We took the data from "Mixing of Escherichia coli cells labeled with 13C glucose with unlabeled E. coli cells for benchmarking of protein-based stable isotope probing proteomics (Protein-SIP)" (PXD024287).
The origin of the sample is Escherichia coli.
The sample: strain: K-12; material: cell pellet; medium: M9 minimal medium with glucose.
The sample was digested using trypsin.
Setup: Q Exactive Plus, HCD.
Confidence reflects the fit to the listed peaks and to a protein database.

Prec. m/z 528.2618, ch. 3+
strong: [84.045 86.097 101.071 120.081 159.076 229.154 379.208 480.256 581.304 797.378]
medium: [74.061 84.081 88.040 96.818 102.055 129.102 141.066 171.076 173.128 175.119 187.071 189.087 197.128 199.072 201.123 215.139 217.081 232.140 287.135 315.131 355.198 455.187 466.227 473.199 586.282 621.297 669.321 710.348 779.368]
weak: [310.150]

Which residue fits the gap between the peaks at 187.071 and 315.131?
The observed gap, 128.060, agrees with the residue mass of glutamine (Q), 128.059.

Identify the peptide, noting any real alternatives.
{"DAQSALTVSETTFGR": "99%"}

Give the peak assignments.
581.304,y5
86.097,immonium L/I
797.378,y7
159.076,a2
120.081,immonium F
480.256,y4
379.208,y3
101.071,immonium Q
84.045,immonium E-H2O
187.071,b2
74.061,immonium T
710.348,y6
102.055,immonium E
217.081,internal-SE
173.128,internal-TV-CO
232.140,y2
201.123,internal-TV
175.119,y1
779.368,y7-H2O
199.072,internal-SE-H2O
315.131,b3
473.199,b5
669.321,b7-H2O
455.187,b5-H2O
88.040,a1
586.282,b6
197.128,internal-LT-H2O
189.087,internal-SE-CO
215.139,internal-LT
287.135,a3

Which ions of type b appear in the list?
b2, b3, b5 and b6.

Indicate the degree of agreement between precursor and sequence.
The mass error is +0.1 ppm, as the calculated m/z is 528.2618.

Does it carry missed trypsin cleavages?
None were missed.